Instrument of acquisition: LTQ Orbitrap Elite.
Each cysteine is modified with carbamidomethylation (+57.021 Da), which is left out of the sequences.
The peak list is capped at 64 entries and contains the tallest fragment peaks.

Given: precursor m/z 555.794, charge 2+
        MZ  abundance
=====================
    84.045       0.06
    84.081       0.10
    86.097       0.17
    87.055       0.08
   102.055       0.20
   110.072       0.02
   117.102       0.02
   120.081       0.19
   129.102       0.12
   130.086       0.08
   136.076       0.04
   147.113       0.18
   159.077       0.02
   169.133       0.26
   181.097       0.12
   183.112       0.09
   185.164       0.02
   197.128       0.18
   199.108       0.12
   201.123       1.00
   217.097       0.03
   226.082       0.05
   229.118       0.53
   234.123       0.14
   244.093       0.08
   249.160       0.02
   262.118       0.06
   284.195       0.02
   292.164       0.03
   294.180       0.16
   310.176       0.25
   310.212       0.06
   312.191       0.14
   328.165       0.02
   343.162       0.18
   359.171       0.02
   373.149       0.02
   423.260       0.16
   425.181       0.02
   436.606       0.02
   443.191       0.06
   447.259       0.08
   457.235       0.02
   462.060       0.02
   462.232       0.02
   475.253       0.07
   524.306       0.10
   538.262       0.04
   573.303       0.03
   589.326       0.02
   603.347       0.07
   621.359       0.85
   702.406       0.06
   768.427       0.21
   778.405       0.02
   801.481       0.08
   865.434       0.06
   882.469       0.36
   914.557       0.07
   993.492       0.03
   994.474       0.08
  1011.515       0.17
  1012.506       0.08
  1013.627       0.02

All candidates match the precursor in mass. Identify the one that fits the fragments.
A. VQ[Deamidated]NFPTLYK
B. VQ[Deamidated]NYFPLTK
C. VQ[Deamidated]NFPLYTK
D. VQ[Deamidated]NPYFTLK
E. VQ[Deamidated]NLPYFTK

Answer: A

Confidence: very strong, 99%
Fragment annotation:
y1	147.113
y2	310.176
y3	423.260
y4	524.306
y5	621.359
y6	768.427
y7	882.469
y8	1011.515
b2	229.118
b3	343.162
y1-18	129.102
y1-17	130.086
y2-18	292.164
y5-18	603.347
a2	201.123
PT-18 internal	181.097
PT internal	199.108
NF-28 internal	234.123
Q[Deamidated]N internal	244.093
NF internal	262.118
PTL-18 internal	294.180
PTL internal	312.191
NFP internal	359.171
PTLY internal	475.253
imm(K-17)	84.081
imm(L/I)	86.097
imm(N)	87.055
imm(F)	120.081
imm(Y)	136.076
y8 13C	1012.506